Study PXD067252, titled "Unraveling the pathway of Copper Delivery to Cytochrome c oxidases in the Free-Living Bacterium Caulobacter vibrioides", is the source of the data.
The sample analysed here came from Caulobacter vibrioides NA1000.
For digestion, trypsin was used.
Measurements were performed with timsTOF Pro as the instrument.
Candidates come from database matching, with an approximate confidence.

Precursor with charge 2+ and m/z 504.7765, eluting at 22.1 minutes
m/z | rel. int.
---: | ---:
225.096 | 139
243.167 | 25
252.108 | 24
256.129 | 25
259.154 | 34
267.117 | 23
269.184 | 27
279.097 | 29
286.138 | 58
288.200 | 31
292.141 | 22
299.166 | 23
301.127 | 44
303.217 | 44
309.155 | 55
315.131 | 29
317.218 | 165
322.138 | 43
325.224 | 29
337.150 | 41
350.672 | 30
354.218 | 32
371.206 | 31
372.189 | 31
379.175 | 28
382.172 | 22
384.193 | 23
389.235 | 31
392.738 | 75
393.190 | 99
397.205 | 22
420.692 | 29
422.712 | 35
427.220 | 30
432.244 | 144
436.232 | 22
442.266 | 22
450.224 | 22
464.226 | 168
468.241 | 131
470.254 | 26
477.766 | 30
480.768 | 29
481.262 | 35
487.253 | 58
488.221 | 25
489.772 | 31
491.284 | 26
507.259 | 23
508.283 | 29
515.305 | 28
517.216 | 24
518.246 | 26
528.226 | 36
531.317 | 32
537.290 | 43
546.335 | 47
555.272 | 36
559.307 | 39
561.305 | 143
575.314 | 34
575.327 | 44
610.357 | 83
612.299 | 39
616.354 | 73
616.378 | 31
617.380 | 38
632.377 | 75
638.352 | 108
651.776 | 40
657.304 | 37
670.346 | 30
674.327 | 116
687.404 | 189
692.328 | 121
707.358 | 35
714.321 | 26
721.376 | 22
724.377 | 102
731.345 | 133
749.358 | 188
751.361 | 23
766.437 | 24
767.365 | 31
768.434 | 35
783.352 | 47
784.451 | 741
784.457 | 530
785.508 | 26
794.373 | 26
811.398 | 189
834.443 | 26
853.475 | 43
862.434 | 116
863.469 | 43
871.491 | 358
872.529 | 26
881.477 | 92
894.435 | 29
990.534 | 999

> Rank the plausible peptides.
HSPAALDGLK (confidence 0.99)

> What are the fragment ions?
mz,ion
317.218,y3
432.244,y4
616.378,y6
687.404,y7
784.457,y8
392.738,y8²⁺
871.491,y9
225.096,b2
393.190,b4
464.226,b5
692.328,b7
749.358,b8
862.434,b9
243.167,y2-NH3
766.437,y8-H2O
853.475,y9-H2O
559.307,b6-H2O
674.327,b7-H2O
731.345,b8-H2O
422.712,b9-H2O²⁺
436.232,a5
834.443,a9
256.129,SPA internal
286.138,LDG internal